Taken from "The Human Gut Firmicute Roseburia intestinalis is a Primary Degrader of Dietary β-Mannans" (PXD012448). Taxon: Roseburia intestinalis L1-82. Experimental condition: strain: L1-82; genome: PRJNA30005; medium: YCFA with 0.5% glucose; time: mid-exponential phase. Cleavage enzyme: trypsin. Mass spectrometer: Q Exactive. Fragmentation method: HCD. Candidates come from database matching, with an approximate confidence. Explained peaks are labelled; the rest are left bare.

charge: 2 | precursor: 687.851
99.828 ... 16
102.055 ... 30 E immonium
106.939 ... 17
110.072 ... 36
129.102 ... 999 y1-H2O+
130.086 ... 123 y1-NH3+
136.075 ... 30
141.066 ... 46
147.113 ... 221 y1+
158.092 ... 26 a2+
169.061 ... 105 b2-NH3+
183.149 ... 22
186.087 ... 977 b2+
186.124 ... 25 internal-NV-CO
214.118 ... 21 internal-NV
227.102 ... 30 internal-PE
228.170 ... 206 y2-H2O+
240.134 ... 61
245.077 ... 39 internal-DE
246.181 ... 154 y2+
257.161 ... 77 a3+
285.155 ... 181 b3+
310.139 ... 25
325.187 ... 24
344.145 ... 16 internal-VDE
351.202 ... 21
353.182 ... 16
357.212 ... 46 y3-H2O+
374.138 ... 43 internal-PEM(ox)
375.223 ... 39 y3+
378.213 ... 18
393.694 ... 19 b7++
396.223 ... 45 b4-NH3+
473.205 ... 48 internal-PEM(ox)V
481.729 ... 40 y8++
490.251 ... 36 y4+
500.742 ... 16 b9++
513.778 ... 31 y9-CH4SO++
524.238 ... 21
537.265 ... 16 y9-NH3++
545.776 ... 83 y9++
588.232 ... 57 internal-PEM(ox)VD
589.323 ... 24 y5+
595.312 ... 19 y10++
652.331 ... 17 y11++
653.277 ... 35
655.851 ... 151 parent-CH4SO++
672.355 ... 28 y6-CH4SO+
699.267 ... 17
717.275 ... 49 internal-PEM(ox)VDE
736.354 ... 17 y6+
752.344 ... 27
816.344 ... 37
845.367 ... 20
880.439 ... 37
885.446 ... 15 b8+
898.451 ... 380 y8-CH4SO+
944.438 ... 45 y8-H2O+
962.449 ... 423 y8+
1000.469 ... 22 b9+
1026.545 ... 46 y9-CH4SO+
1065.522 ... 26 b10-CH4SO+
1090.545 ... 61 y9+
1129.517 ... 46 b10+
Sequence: ANVKPEM(ox)VDEVK - high, 99%
Mods: oxidation on M7 | Matched intensity: 91% | Bonds covered: 10 of 11 | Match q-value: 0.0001 | Residues the ladder does not order: P5-E6